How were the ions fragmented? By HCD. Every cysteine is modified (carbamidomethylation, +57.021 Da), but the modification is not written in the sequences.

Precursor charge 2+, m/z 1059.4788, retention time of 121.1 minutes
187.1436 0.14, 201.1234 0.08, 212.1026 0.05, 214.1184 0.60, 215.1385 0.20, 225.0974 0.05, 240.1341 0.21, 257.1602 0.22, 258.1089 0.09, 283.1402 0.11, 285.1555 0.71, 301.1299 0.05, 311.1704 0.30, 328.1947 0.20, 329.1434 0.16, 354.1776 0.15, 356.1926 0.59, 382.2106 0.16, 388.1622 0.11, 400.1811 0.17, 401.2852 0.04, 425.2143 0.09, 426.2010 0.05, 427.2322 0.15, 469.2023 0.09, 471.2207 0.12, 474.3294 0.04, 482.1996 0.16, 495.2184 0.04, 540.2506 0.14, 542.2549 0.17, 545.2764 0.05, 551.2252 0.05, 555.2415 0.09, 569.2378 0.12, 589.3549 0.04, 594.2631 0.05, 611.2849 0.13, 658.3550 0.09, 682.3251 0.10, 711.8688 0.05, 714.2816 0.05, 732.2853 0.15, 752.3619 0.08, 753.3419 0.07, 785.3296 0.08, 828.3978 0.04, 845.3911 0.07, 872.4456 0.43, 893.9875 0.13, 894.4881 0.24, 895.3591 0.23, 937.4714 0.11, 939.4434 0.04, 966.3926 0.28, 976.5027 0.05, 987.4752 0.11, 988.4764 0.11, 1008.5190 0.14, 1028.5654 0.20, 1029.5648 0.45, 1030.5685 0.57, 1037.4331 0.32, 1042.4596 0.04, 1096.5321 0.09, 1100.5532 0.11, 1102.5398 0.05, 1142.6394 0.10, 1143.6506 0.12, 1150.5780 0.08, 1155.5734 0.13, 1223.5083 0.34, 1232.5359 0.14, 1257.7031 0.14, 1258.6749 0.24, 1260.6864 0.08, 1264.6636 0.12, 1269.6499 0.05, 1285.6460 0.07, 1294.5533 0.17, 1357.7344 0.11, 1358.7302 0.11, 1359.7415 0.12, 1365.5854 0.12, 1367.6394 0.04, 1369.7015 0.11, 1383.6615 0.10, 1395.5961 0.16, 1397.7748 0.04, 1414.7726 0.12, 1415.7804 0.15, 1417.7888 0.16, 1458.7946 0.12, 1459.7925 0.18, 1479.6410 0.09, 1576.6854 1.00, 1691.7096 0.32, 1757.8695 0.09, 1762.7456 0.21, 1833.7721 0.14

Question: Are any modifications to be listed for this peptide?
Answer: No, none.

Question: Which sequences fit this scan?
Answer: AAAAAADPNAAWAAYYSHYY
Certainty: 0.99

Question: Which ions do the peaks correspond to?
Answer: 214.1184: b3, 257.1602: a4, 258.1089: internal-AAD, 283.1402: internal-PNA, 285.1555: b4, 328.1947: a5, 329.1434: internal-AAAD, 354.1776: internal-PNAA, 356.1926: b5, 388.1622: internal-YSH, 427.2322: b6, 482.1996: y3, 542.2549: b7, 551.2252: y4-H2O, 569.2378: y4, 714.2816: y5-H2O, 732.2853: y5, 753.3419: b9, 895.3591: y6, 966.3926: y7, 1037.4331: y8, 1223.5083: y9, 1294.5533: y10, 1365.5854: y11, 1479.6410: y12, 1576.6854: y13, 1691.7096: y14, 1762.7456: y15, 1833.7721: y16